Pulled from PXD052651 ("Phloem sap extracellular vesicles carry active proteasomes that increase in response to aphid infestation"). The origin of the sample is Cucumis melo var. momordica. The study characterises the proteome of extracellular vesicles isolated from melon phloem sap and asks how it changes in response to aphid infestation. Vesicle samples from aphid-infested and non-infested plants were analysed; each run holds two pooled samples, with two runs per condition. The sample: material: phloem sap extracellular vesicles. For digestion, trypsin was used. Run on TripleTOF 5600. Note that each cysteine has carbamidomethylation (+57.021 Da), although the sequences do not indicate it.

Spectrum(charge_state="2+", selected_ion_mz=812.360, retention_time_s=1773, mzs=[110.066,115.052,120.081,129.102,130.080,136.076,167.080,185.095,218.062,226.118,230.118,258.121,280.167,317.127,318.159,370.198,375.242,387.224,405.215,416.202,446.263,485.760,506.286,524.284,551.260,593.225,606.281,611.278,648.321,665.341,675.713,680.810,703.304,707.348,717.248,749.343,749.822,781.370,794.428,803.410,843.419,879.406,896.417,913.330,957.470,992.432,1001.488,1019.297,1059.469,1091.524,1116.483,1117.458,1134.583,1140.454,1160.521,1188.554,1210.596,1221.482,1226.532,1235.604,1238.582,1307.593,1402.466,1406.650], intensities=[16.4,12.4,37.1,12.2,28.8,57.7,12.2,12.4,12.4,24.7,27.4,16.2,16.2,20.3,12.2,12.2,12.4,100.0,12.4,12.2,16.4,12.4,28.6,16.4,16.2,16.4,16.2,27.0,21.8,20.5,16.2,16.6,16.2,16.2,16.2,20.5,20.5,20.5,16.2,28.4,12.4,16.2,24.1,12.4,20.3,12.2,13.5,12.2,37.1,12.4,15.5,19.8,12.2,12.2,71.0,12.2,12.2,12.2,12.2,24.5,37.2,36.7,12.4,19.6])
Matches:
1. GCVFTYDAVGSYER, very strong, 99%
Share of listed intensity explained: 27%
Cleavages seen: 7 of 13
Source protein: Proteasome subunit beta (E5676_scaffold434G003970, A0A5D3D235)
Protein's organism: Cucumis melo
Peak labels:
611.278 y(5)
781.370 y(7)
896.417 y(8)
1059.469 y(9)
1160.521 y(10)
1307.593 y(11)
1406.650 y(12)
218.062 b(2)
317.127 b(3)
120.081 imm F
136.076 imm Y